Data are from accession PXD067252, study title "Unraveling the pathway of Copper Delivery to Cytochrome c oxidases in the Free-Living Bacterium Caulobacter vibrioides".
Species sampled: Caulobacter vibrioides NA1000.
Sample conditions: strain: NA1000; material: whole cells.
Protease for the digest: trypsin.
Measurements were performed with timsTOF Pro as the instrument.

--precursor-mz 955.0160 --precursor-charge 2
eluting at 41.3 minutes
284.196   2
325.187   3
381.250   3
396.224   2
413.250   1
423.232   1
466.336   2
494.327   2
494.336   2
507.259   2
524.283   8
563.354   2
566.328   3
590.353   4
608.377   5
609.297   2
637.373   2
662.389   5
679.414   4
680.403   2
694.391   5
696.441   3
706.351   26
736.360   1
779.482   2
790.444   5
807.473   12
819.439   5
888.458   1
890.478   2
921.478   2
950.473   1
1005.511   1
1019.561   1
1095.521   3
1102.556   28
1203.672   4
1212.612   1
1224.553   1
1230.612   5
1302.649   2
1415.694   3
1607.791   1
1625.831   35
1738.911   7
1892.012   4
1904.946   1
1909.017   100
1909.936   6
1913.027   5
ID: IGLPINAQPDALPGETFR
Estimated confidence: 0.99
Competing matches: none
Modified residues: none | Chemical formula: C86H137N23O26 | Precursor mass error: +3.6 ppm | Explained intensity: 84% | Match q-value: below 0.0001 | From protein: Periplasmic multidrug efflux lipoprotein (CCNA_01261, A0A0H3C6X3) | Location: 216-233 | Species: Caulobacter vibrioides | Measured neutral mass: 1908.017 Da
Ions assigned:
y3 423.232
y5 609.297
y6 706.351
y7 819.439
y8 890.478
y9 1005.511
y10 1102.556
y11 1230.612
y13 1415.694
y15 1625.831
y16 1738.911
b3 284.196
b4 381.250
b5 494.336
b6 608.377
b7 679.414
b8 807.473
b10 1019.561
b12 1203.672
y11-H2O 1212.612
b7-NH3 662.389
b8-NH3 790.444
a5 466.336
a8 779.482
precursor 1909.017
int. PIN 325.187
int. PINA 396.224
int. PINAQ 524.283